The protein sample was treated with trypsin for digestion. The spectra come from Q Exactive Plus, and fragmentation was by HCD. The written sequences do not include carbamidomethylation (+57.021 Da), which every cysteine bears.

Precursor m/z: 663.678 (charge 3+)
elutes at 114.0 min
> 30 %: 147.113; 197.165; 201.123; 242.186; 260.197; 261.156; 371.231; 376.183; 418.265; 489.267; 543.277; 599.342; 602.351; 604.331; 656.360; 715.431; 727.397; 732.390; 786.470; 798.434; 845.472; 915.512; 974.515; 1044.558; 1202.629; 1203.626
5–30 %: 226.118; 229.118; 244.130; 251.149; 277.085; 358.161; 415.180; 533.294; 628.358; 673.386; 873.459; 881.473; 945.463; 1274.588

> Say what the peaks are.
[(147.11, "y1+"), (261.16, "y2+"), (376.18, "y3+"), (489.27, "y4+"), (602.35, "y5+"), (715.43, "y6+"), (786.47, "y7+"), (915.51, "y8+"), (1044.56, "y9+"), (242.19, "b2+"), (371.23, "b3+"), (599.34, "b5+"), (656.36, "b6+"), (727.40, "b7+"), (798.43, "b8+"), (945.46, "b9+"), (1274.59, "b12+"), (244.13, "y2-NH3+"), (881.47, "b9-CH4SO+"), (201.12, "int(DL-CO)"), (229.12, "int(DL)"), (277.09, "int(M(ox)E)"), (358.16, "int(IED)"), (415.18, "int(EDLG)")]

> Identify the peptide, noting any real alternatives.
1) KIEDLGAAM(ox)EEALILDNK (99%)
Likely also present: KLEGDLKDLELQADSAIK, charge 3, m/z 662.70; its peaks: y2+ 260.20, y4+ 418.27, y5+ 533.29, b5+ 543.28, y6+ 604.33, y7+ 732.39, y8+ 845.47, y9+ 974.52, y11+ 1202.63